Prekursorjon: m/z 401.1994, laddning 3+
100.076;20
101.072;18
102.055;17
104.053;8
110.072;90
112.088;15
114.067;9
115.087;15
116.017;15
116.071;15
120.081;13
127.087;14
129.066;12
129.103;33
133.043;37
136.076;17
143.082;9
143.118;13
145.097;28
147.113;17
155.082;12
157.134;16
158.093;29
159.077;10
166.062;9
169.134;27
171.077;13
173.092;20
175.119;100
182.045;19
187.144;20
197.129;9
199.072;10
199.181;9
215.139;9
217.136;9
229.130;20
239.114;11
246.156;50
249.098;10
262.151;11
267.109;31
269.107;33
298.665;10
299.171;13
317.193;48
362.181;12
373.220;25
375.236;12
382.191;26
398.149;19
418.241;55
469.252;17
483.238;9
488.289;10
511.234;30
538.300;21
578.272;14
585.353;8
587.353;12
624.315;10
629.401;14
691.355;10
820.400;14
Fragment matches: y1 175.119, y2 246.156, y3 317.193, y4 418.241, y5 578.272, y6 691.355, y7 820.400, b3 382.191, b4 511.234, b5 624.315, y1-NH3 158.093, y2-NH3 229.130, a2 217.136, a4 483.238, internal MHE 398.149, immonium E 102.055, immonium M 104.053, immonium H 110.072, immonium R-NH3 112.088, immonium C(cam) 133.043
Candidate: LMHELC[Carbamidomethyl]TAAR (confidence 0.99)
Modifications: carbamidomethylation on C6 | Molecular formula: C49H84N16O15S2 | Error: +1.7 ppm | Share of listed intensity explained: 47% | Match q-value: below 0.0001 | Source protein: 4-hydroxy-tetrahydrodipicolinate synthase (dapA_2, A0ABR4R9T3) | Organism: Bordetella bronchiseptica | Precursor neutral mass: 1200.576 Da

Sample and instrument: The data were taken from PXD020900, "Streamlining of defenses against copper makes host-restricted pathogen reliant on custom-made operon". Biological source: Bordetella bronchiseptica. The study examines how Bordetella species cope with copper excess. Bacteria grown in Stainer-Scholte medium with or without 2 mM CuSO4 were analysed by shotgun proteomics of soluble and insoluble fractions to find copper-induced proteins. The sample: material: cells; medium: Stainer-Scholte medium. The sample was digested using trypsin. The peptides were measured on Q Exactive.